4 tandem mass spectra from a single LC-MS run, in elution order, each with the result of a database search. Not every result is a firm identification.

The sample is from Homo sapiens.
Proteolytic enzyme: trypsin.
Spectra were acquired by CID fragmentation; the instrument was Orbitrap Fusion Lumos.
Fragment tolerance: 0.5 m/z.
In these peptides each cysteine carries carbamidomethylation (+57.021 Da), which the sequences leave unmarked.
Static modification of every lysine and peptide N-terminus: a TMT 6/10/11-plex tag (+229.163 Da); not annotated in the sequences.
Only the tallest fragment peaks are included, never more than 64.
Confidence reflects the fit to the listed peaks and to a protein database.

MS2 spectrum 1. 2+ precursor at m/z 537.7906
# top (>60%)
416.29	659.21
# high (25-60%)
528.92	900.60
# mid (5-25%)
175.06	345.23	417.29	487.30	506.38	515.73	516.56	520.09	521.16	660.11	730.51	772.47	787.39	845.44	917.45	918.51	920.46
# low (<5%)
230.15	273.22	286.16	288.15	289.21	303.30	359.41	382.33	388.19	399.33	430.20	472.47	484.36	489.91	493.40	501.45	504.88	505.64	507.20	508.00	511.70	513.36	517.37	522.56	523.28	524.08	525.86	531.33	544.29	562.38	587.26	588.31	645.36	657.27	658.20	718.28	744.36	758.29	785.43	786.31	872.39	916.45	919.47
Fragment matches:
* 175.06 = y1
* 303.30 = y2
* 345.23 = b1
* 416.29 = y3 or b2
* 487.30 = b3
* 513.36 = y4-H2O
* 528.92 = prec-H2O 2+
* 531.33 = y4
* 544.29 = b4
* 588.31 = y5
* 659.21 = y6 or b5
* 730.51 = y7
* 772.47 = b6
* 900.60 = b7
Likeliest peptide: N(deam)AAGDLQR
Conf.: 99%
Alternative assignments: none in contention
Elemental formula: C41[13C]4H76N13[15N]O16

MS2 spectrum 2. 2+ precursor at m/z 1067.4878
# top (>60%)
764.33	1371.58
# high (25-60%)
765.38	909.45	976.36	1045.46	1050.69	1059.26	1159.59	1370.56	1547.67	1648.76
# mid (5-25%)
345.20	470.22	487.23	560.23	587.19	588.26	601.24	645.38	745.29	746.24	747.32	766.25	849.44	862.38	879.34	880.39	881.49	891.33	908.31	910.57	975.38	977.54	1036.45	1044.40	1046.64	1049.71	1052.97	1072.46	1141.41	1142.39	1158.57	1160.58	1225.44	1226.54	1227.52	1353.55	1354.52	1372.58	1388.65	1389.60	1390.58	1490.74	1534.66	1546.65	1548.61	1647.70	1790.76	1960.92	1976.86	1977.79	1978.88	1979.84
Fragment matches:
* 470.22 = y4-NH3
* 487.23 = y4
* 587.19 = b3
* 601.24 = y5
* 745.29 = b5
* 764.33 = y6
* 765.38 = y6 M+1
* 862.38 = y7-NH3
* 879.34 = y7
* 891.33 = b6-NH3
* 908.31 = b6
* 976.36 = y8
* 977.54 = y8 M+1
* 1045.46 = y9-H2O
* 1046.64 = y9-H2O M+1
* 1141.41 = b8-NH3
* 1142.39 = b8-NH3 M+1
* 1158.57 = b8
* 1226.54 = y10
* 1227.52 = y10 M+1
* 1353.55 = b10-NH3
* 1354.52 = b10-NH3 M+1
* 1370.56 = b10
* 1371.58 = y11-H2O
* 1389.60 = y11
* 1390.58 = y11 M+1
* 1490.74 = y12
* 1547.67 = y13
* 1548.61 = y13 M+1
* 1647.70 = b12
* 1790.76 = y15
Likeliest peptide: NNEGTYYSPN(deam)YNPQSR
Conf.: 70%
Alternative assignments: N(deam)NEGTYYSPNYNPQSR, probability 20%; NN(deam)EGTYYSPNYNPQSR, probability 5%
Localization is not certain.

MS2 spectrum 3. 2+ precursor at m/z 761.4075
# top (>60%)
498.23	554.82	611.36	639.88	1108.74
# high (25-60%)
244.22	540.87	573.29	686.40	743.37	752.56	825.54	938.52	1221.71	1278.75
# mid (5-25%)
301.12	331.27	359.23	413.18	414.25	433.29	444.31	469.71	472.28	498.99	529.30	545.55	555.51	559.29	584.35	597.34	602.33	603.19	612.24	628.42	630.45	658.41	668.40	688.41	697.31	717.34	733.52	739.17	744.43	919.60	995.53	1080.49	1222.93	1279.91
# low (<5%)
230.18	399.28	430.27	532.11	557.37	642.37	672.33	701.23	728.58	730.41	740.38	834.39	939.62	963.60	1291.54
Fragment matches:
* 244.22 = y2
* 301.12 = y3 or b1
* 414.25 = y4
* 430.27 = b2
* 469.71 = b6 2+
* 498.23 = b7 2+
* 554.82 = b8 2+
* 559.29 = b3
* 584.35 = y6
* 611.36 = y11 2+ or b9 2+
* 639.88 = b10 2+
* 688.41 = b4
* 752.56 = prec-H2O 2+
* 825.54 = b5
* 834.39 = y8
* 938.52 = b6
* 939.62 = b6 M+1
* 963.60 = y9
* 995.53 = b7
* 1108.74 = b8
* 1221.71 = y11 or b9
* 1278.75 = b10
* 1279.91 = b10 M+1
Likeliest peptide: AEEEHLGILGPQ
Conf.: 99%
Alternative assignments: none in contention
Elemental formula: C64[13C]4H109N16[15N]O22

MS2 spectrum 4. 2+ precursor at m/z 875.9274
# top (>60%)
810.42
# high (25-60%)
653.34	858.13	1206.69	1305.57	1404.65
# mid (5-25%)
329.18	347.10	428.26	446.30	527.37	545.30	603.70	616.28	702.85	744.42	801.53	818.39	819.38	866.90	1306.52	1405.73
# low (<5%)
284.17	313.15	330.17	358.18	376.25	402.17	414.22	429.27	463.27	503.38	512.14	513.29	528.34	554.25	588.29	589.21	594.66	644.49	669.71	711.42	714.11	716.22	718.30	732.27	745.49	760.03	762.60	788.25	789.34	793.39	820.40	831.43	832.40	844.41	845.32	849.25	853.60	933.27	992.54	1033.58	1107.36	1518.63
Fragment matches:
* 329.18 = y3-H2O
* 347.10 = y3
* 358.18 = b1
* 428.26 = b2-NH3 or y4-H2O
* 446.30 = y4
* 527.37 = y5-H2O
* 545.30 = y5
* 644.49 = y6
* 718.30 = b5
* 832.40 = b6
* 866.90 = prec-H2O 2+
* 992.54 = b7
* 1033.58 = y9
* 1107.36 = b8
* 1206.69 = b9
* 1305.57 = b10
* 1404.65 = b11
* 1405.73 = b11 M+1
* 1518.63 = b12
Likeliest peptide: QSSGENCDVVVNTL
Conf.: 99%
Alternative assignments: none in contention
Elemental formula: C68[13C]4H120N19[15N]O28S